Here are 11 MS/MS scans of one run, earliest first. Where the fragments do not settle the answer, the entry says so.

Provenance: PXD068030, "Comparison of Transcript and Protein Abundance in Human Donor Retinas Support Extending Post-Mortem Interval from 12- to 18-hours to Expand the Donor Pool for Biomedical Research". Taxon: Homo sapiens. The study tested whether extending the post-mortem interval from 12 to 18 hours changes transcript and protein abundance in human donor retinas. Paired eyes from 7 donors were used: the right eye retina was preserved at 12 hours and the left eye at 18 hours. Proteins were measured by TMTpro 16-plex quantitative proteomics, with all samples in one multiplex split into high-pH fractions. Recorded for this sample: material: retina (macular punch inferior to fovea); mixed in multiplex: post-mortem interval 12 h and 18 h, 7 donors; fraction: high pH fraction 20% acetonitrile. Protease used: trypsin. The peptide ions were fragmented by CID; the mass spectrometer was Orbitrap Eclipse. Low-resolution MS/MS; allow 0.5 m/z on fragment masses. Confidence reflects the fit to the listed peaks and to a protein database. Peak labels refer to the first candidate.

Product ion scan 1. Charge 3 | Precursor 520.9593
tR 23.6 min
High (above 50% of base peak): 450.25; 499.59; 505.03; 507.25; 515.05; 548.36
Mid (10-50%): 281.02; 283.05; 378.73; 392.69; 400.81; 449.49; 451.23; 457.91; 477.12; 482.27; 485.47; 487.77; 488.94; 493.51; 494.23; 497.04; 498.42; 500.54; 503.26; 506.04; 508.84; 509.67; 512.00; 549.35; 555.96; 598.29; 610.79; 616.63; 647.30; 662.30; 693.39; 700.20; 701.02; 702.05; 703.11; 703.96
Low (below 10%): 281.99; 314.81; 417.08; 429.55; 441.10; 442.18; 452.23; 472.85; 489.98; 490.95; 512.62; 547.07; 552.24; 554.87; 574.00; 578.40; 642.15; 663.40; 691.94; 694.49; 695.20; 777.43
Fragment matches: [(548.36, "y2 +PK(tmtpro)"), (662.30, "y3 +N"), (777.43, "y4 +D"), (457.91, "y5++ +H"), (647.30, "b3 +(tmtpro)-VQN(deam)"), (392.69, "b4++ +H"), (450.25, "b5++ +D"), (507.25, "b6++ +N"), (555.96, "b7++ +P"), (498.42, "b6-H2O++"), (549.35, "y2 isotope"), (663.40, "y3 isotope")]
Call: (tmtpro)-VQN(deam)HDNPK(tmtpro), probability 0.85 or (tmtpro)-VQ(deam)NHDNPK(tmtpro), probability 0.10
Same sequence; the site is what is uncertain.
Protein's organism: Homo sapiens
Measured neutral mass: 1559.856 Da

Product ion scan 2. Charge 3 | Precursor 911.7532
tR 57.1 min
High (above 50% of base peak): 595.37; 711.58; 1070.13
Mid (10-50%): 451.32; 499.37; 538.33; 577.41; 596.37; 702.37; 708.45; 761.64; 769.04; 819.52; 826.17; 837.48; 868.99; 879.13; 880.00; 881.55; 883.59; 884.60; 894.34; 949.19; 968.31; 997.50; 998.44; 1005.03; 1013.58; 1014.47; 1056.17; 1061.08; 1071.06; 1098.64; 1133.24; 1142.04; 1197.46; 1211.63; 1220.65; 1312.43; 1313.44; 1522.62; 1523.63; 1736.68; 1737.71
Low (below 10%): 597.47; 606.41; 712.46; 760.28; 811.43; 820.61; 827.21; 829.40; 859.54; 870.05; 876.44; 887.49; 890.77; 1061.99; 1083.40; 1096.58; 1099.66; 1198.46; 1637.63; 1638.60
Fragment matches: [(451.32, "y1 +K(tmtpro)"), (538.33, "y2 +S"), (595.37, "y3 +G"), (708.45, "y4 +I"), (837.48, "y5 +E"), (997.50, "y6 +C(cam)"), (499.37, "y6++"), (1096.58, "y7 +V"), (1211.63, "y8 +D"), (606.41, "y8++"), (711.58, "y10++ +PI"), (769.04, "y11++ +D"), (826.17, "y12++ +N"), (883.59, "y13++ +D"), (760.28, "b4"), (968.31, "b6 +C(triox)G"), (1083.40, "b7 +D"), (1197.46, "b8 +N"), (1312.43, "b9 +D"), (1522.62, "b11 +PI"), (1637.63, "b12 +D"), (1736.68, "b13 +V"), (868.99, "b13++"), (949.19, "b14++ +C(cam)"), (1013.58, "b15++ +E"), (1070.13, "b16++ +I"), (1098.64, "b17++ +G"), (1142.04, "b18++ +S"), (577.41, "y3-H2O"), (702.37, "y10-H2O++"), (1061.08, "b16-H2O++"), (819.52, "b12++ or y5-H2O"), (596.37, "y3 isotope"), (998.44, "y6 isotope"), (1198.46, "b8 isotope"), (1313.44, "b9 isotope"), (1523.63, "b11 isotope"), (1638.60, "b12 isotope"), (1737.71, "b13 isotope")]
Call: (tmtpro)-HTGC(cam)C(triox)GDNDPIDVC(cam)EIGSK(tmtpro), probability 0.85 or none of these, probability 0.15
Protein's organism: Homo sapiens
Measured neutral mass: 2732.238 Da

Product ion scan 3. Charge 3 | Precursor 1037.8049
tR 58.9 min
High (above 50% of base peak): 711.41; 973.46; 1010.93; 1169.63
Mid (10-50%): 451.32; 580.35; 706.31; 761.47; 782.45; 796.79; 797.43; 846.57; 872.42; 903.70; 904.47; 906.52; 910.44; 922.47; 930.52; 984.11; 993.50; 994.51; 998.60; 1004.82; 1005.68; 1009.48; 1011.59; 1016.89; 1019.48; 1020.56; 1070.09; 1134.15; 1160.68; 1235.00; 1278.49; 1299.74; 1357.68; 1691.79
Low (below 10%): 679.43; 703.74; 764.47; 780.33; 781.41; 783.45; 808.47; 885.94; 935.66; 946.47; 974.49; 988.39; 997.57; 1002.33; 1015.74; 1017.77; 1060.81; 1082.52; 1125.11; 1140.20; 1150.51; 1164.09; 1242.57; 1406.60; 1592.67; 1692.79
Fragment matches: [(761.47, "y6"), (711.41, "y20+++"), (872.42, "y7-H2O"), (706.31, "b11++ or y13++")]
Call: (tmtpro)-GAESSRSSEESSSDSGSSDSEEERATR via the M+1 peak, probability 0.55 or none of these, probability 0.45
Measured neutral mass: 3110.393 Da (M+1 peak)

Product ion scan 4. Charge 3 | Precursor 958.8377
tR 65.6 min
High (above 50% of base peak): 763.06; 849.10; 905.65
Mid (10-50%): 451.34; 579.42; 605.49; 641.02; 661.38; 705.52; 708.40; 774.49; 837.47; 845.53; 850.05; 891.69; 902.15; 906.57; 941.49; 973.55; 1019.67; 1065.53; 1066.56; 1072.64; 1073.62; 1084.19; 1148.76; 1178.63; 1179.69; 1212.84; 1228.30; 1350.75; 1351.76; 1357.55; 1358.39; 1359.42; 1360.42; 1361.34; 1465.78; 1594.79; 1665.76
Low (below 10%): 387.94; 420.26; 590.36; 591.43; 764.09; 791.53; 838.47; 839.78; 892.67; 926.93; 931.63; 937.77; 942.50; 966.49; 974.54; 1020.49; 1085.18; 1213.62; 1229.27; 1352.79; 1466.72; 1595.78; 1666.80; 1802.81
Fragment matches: [(451.34, "y1 +K(tmtpro)"), (579.42, "y2 +Q"), (708.40, "y3 +E"), (837.47, "y4 +E"), (966.49, "y5 +E"), (1065.53, "y6 +V"), (1178.63, "y7 +I"), (1350.75, "y9 +GD"), (1465.78, "y10 +N(deam)"), (1594.79, "y11 +E"), (1665.76, "y12 +A"), (1802.81, "y13 +H"), (902.15, "y13++"), (1228.30, "y20++"), (420.26, "b1 +(tmtpro)-D"), (590.36, "b3 +LG"), (661.38, "b4 +A"), (774.49, "b5 +L"), (387.94, "b5++"), (845.53, "b6 +A"), (973.55, "b7 +Q"), (1072.64, "b8 +V"), (605.49, "b9++ +H"), (641.02, "b10++ +A"), (705.52, "b11++ +E"), (763.06, "b12++ +N(deam)"), (791.53, "b13++ +G"), (849.10, "b14++ +D"), (905.65, "b15++ +I"), (1019.67, "b17++ +VE"), (1084.19, "b18++ +E"), (1148.76, "b19++ +E"), (1212.84, "b20++ +Q"), (838.47, "y4 isotope"), (974.54, "b7 isotope"), (1066.56, "y6 isotope"), (1073.62, "b8 isotope"), (1179.69, "y7 isotope"), (1351.76, "y9 isotope"), (1466.72, "y10 isotope"), (1595.78, "y11 isotope"), (1666.80, "y12 isotope")]
Call: (tmtpro)-DLGALAQVHAEN(deam)GDIVEEEQK(tmtpro), probability 0.98
Protein's organism: Homo sapiens
Measured neutral mass: 2873.491 Da

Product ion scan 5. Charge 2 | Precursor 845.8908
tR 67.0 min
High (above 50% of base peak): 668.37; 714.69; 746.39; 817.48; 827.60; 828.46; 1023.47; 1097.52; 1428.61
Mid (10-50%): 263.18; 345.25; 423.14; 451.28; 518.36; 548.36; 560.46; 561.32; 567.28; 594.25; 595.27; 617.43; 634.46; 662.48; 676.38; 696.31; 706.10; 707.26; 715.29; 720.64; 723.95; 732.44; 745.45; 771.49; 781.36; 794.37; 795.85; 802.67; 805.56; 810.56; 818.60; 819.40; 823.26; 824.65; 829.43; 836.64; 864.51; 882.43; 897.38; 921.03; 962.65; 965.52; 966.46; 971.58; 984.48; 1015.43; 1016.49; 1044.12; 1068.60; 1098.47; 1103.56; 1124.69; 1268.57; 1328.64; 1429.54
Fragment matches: [(263.18, "y2 +PF"), (423.14, "y3 +C(cam)"), (594.25, "y5 +GN"), (707.26, "y6 +I"), (794.37, "y7 +S"), (897.38, "b6"), (984.48, "b7 +S"), (1097.52, "b8 +I"), (1268.57, "b10 +GN"), (1428.61, "b11 +C(cam)"), (966.46, "b7-H2O"), (1098.47, "b8 isotope"), (1429.54, "b11 isotope")]
Call: (tmtpro)-AGYDGESIGNC(cam)PF, probability 0.75 or none of these, probability 0.25
Measured neutral mass: 1689.767 Da

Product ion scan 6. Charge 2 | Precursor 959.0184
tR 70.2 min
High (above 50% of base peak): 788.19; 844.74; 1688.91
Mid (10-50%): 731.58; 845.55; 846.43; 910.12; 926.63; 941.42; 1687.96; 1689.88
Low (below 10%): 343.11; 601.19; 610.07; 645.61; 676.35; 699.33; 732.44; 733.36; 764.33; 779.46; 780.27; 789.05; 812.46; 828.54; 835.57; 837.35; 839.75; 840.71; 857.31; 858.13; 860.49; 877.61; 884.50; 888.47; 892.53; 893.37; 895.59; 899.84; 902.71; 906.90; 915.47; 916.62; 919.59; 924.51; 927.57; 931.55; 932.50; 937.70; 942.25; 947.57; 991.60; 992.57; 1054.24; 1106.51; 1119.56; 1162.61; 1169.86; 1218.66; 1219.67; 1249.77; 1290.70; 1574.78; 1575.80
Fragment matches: [(343.11, "y3 +LPN"), (699.33, "y7"), (926.63, "y9 +QV"), (764.33, "b5"), (892.53, "b6 +Q"), (991.60, "b7 +V"), (1119.56, "b8 +Q"), (1218.66, "b9 +V"), (1574.78, "b13"), (1687.96, "b14 +L"), (676.35, "b4-NH3"), (893.37, "b6 isotope"), (927.57, "y9 isotope"), (992.57, "b7 isotope"), (1219.67, "b9 isotope"), (1575.80, "b13 isotope"), (1688.91, "b14 isotope")]
Call: (tmtpro)-ETTGAQVQVAGDLLPN, probability 0.90
Protein's organism: Homo sapiens
Measured neutral mass: 1916.022 Da

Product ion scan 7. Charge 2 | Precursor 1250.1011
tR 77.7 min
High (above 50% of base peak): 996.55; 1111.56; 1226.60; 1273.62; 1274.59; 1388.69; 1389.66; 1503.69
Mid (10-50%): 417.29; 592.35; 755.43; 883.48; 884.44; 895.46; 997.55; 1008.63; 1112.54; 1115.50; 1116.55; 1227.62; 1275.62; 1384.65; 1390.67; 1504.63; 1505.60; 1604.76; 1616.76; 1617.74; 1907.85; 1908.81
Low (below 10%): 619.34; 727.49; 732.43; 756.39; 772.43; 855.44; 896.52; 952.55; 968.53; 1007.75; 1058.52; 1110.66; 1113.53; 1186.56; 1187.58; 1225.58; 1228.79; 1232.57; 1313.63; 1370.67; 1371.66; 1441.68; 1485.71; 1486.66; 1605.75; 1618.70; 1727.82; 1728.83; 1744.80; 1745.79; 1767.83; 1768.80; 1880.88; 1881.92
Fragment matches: [(417.29, "y3 +LER"), (619.34, "y5 +SD"), (732.43, "y6 +L"), (895.46, "y7 +Y"), (1058.52, "y8 +Y"), (1115.50, "y9 +G"), (1186.56, "y10 +A"), (1273.62, "y11 +S"), (1388.69, "y12 +D"), (1503.69, "y13 +N(deam)"), (1616.76, "y14 +L"), (1744.80, "y15 +Q"), (1907.85, "y16 +Y"), (592.35, "b3 +(tmtpro)-ASE"), (755.43, "b4 +Y"), (883.48, "b5 +Q"), (996.55, "b6 +L"), (1111.56, "b7 +N(deam)"), (1226.60, "b8 +D"), (1313.63, "b9 +S"), (1384.65, "b10 +A"), (1441.68, "b11 +G"), (1604.76, "b12 +Y"), (1767.83, "b13 +Y"), (1880.88, "b14 +L"), (1370.67, "y12-H2O"), (1371.66, "y12-NH3"), (1485.71, "y13-H2O"), (1486.66, "y13-NH3"), (1727.82, "y15-NH3"), (727.49, "a4"), (855.44, "a5"), (968.53, "a6"), (756.39, "b4 isotope"), (884.44, "b5 isotope"), (896.52, "y7 isotope"), (997.55, "b6 isotope"), (1112.54, "b7 isotope"), (1116.55, "y9 isotope"), (1187.58, "y10 isotope"), (1227.62, "b8 isotope"), (1274.59, "y11 isotope"), (1389.66, "y12 isotope"), (1504.63, "y13 isotope"), (1605.75, "b12 isotope"), (1617.74, "y14 isotope"), (1728.83, "y15-NH3 isotope"), (1745.79, "y15 isotope"), (1768.80, "b13 isotope"), (1881.92, "b14 isotope"), (1908.81, "y16 isotope")]
Call: (tmtpro)-ASEYQLN(deam)DSAGYYLSDLER, probability 0.99
Protein's organism: Homo sapiens
Measured neutral mass: 2498.188 Da

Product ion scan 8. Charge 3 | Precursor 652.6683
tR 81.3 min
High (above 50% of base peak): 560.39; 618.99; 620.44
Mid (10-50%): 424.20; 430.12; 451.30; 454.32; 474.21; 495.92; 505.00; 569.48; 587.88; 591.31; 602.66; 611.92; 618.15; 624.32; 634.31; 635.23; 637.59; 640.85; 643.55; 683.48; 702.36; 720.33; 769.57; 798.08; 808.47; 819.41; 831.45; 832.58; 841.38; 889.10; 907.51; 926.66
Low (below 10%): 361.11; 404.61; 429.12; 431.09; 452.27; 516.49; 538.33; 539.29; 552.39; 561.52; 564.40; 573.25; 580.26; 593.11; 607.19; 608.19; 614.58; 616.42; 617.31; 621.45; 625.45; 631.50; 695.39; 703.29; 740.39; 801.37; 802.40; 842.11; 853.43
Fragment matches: [(591.31, "y7"), (720.33, "y8 +E"), (819.41, "y9 +V"), (695.39, "b4"), (808.47, "b5 +L"), (907.51, "b6 +V"), (505.00, "b7++ +T"), (569.48, "b8++ +E"), (618.99, "b9++ +V"), (683.48, "b10++ +E"), (740.39, "b11++ +N"), (573.25, "y7-H2O"), (801.37, "y9-H2O"), (560.39, "b8-H2O++")]
Call: (tmtpro)-GADFLVTEVENGGSLGS, probability 0.90
Protein's organism: Homo sapiens
Measured neutral mass: 1954.983 Da

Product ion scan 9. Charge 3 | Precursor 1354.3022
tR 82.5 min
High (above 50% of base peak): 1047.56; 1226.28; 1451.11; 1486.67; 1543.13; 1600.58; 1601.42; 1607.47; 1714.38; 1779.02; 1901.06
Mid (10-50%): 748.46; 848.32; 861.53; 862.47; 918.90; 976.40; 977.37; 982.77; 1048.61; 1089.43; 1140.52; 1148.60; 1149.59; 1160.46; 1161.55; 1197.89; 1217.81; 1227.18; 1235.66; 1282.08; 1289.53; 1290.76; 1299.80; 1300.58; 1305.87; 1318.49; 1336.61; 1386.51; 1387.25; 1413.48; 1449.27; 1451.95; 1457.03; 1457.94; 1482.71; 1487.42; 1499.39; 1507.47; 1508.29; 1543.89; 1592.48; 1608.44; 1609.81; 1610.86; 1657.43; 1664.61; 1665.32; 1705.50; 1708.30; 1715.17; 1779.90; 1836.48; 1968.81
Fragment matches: [(848.32, "y7"), (976.40, "y8 +Q"), (1089.43, "y9 +L"), (1160.46, "y10 +A"), (1289.53, "y11 +E"), (918.90, "y13++ +N(deam)K(tmtpro)"), (1140.52, "y17++"), (1197.89, "y18++ +D"), (1226.28, "y19++ +G"), (1290.76, "y20++ +Q"), (1413.48, "y22++ +DM"), (1457.03, "y23++ +S"), (1507.47, "y24++ +T"), (1600.58, "y25++ +W"), (1657.43, "y26++ +L"), (748.46, "b4"), (861.53, "b5 +L"), (1148.60, "b7 +WT"), (1235.66, "b8 +S"), (1609.81, "b11 +DMQ"), (1386.51, "b19++"), (1451.11, "b20++ +E"), (1486.67, "b21++ +A"), (1543.13, "b22++ +L"), (1607.47, "b23++ +Q"), (1664.61, "b24++ +D"), (1714.38, "b25++ +V"), (1779.02, "b26++ +E"), (1836.48, "b27++ +D"), (1901.06, "b28++ +E"), (1705.50, "b25-H2O++"), (1047.56, "b6 or y15++"), (862.47, "b5 isotope"), (977.37, "y8 isotope"), (1149.59, "b7 isotope"), (1161.55, "y10 isotope"), (1610.86, "b11 isotope")]
Call: (tmtpro)-DNLTLWTSDMQGDGEEQN(deam)K(tmtpro)EALQDVEDENQ, probability 0.70 or (tmtpro)-DNLTLWTSDMQGDGEEQ(deam)NK(tmtpro)EALQDVEDENQ, probability 0.20 or (tmtpro)-DNLTLWTSDMQ(deam)GDGEEQNK(tmtpro)EALQDVEDENQ, probability 0.05
Same sequence; the site is what is uncertain.
Protein's organism: Homo sapiens
Measured neutral mass: 4059.885 Da

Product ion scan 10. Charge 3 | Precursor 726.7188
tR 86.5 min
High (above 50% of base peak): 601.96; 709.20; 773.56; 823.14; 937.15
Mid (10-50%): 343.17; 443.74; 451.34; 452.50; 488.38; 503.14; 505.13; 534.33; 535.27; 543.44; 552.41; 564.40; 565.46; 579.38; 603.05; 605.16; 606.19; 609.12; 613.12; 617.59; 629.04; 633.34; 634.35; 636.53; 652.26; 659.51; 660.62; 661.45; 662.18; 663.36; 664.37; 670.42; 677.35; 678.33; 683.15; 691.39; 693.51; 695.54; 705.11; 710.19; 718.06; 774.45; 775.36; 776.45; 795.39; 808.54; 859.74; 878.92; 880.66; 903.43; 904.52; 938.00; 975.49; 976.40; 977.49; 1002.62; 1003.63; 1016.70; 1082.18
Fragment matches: [(534.33, "y4"), (633.34, "y5 +V"), (976.40, "y8 +DEV"), (776.45, "b4"), (975.49, "b6 +QA"), (601.96, "b8++ +QV"), (659.51, "b9++ +D"), (773.56, "b11++ +EV"), (823.14, "b12++ +V"), (937.15, "b14++ +DI"), (1002.62, "b15++ +M"), (535.27, "y4 isotope"), (634.35, "y5 isotope"), (977.49, "y8 isotope")]
Call: (tmtpro)-LQQ(deam)TQAQVDEVVDIMR, probability 0.25 or (tmtpro)-LQ(deam)QTQAQVDEVVDIMR, probability 0.20 or (tmtpro)-LQQTQ(deam)AQVDEVVDIMR, probability 0.20 or (tmtpro)-LQQTQAQ(deam)VDEVVDIMR, probability 0.10 or none of these, probability 0.25
Same sequence; the site is what is uncertain.
Measured neutral mass: 2177.135 Da

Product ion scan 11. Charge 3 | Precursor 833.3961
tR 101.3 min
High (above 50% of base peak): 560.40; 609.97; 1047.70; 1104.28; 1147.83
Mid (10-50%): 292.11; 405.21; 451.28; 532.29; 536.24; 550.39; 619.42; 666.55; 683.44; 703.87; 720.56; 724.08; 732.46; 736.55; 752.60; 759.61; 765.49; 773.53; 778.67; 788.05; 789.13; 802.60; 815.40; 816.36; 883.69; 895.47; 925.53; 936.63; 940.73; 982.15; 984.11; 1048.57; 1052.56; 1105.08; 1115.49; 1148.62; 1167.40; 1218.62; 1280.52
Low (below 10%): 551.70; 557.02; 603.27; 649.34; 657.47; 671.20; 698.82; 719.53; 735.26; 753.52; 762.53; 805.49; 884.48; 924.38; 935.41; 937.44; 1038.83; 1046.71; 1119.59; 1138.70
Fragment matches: [(292.11, "y3 +SGE"), (405.21, "y4 +L"), (536.24, "y5 +M"), (924.38, "y8 +DC(cam)I"), (1052.56, "y10 +GA"), (1167.40, "y11 +D"), (1280.52, "y12 +L"), (1119.59, "b9"), (560.40, "b9++"), (1218.62, "b10 +V"), (609.97, "b10++"), (666.55, "b11++ +L"), (724.08, "b12++ +D"), (752.60, "b13++ +G"), (788.05, "b14++ +A"), (925.53, "b16++ +DC(cam)"), (982.15, "b17++ +I"), (1047.70, "b18++ +M"), (1104.28, "b19++ +L"), (1147.83, "b20++ +S"), (657.47, "b11-H2O++"), (1138.70, "b20-H2O++"), (649.34, "y6 or b4")]
Call: (tmtpro)-AEGSDVANAVLDGADC(cam)IMLSGE, probability 0.90
Protein's organism: Homo sapiens
Measured neutral mass: 2497.166 Da